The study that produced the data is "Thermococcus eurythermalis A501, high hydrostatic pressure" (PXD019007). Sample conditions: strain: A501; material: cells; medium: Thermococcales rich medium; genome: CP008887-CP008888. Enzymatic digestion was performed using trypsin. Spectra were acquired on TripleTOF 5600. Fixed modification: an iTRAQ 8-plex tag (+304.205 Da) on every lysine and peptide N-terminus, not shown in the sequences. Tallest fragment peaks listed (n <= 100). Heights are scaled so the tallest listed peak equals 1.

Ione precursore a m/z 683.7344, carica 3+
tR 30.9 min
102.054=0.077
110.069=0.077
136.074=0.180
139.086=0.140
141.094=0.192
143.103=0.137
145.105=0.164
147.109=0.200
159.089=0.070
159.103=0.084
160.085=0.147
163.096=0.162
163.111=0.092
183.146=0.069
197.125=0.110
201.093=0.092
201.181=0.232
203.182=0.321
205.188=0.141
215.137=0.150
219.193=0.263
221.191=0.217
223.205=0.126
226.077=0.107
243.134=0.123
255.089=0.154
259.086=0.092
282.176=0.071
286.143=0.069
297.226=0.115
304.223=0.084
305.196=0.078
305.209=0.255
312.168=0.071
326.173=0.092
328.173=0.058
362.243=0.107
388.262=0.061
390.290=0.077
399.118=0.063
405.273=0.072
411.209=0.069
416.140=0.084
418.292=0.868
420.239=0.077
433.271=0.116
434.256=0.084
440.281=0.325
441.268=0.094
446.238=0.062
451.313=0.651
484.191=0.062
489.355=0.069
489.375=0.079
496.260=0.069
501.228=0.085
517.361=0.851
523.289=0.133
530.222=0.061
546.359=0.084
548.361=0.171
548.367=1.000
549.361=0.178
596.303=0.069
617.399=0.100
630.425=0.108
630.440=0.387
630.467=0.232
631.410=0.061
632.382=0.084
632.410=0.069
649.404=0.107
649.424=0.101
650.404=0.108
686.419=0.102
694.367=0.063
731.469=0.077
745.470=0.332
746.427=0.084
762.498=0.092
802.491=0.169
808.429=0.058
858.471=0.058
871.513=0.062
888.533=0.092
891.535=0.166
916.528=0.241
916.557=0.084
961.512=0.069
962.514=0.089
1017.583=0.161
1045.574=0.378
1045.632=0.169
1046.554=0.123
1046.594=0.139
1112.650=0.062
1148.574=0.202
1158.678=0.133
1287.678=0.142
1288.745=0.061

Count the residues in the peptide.
Residues: 13.

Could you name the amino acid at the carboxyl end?
Lysine (K)

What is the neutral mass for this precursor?
The neutral mass is 2048.181 Da, from (m/z − 1.00728) × 3.

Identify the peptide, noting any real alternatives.
- LVLDGNEIEITPK: almost certain, 99%

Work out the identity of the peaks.
102.054	imm. E
305.209	whole tag
416.140	DGNE internal
418.292	b1
451.313	y1
489.375	a2
517.361	b2
548.367	y2
630.440	b3
631.410	y3-H2O
632.382	y3-NH3
649.424	y3
745.470	b4
762.498	y4
802.491	b5
888.533	a6
891.535	y5
916.528	b6
1017.583	a7
1045.574	b7
1287.678	b9

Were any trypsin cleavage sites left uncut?
None present.

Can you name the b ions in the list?
b1, b2, b3, b4, b5, b6, b7 and b9.

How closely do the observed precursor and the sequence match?
The theoretical value, m/z 683.7399, yields a relative error of -8.0 ppm.